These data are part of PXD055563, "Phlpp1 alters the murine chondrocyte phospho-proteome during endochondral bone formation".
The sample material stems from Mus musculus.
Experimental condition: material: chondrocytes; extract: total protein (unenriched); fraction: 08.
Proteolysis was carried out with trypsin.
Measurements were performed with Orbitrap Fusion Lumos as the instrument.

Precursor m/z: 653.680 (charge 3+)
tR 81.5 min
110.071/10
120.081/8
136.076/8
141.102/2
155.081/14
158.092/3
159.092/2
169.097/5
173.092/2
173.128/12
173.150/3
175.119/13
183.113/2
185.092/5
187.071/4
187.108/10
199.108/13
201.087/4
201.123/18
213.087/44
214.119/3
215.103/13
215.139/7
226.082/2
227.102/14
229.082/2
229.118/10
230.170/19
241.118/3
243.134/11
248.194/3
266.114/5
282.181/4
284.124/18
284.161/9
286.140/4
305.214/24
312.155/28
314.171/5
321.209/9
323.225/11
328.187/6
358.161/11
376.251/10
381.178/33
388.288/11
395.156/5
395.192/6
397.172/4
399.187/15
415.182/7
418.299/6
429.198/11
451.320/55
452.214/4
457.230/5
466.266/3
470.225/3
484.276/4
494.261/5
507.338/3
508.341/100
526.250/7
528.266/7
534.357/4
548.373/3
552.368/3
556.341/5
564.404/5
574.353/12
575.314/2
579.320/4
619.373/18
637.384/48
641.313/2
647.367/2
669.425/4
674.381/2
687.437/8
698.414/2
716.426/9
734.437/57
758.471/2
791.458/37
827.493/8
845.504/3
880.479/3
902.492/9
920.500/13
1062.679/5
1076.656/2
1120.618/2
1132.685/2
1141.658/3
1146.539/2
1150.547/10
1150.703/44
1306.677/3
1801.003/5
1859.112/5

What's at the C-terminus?
It is lysine (K).

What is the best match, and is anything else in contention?
1. VDIEAPDVSIEGPEGK(+304.21), probability 0.99

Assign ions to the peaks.
y2 508.34, y4 734.44, y1 451.32, y3 637.38, y5 791.46, internal PDV 312.16, tag ion 305.21, internal APD 284.12, y3-H2O 619.37, internal PDVS 399.19, b2 215.10, y6 920.50, internal DIEA 429.20, internal DIE 358.16, a2 187.11, y4-H2O 716.43, y6-H2O 902.49, b5 528.27, b3 328.19, internal IEA 314.17, b4 457.23, internal PDVSIE 641.31, y8 1120.62

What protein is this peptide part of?
AHNAK nucleoprotein (Ahnak, E9Q616), residues 1413 to 1428.

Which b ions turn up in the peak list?
b2, b3, b4 and b5.

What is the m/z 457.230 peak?
m/z 457.230 is labelled b4, which refers to the first 4 residues (VDIE), charge 1+.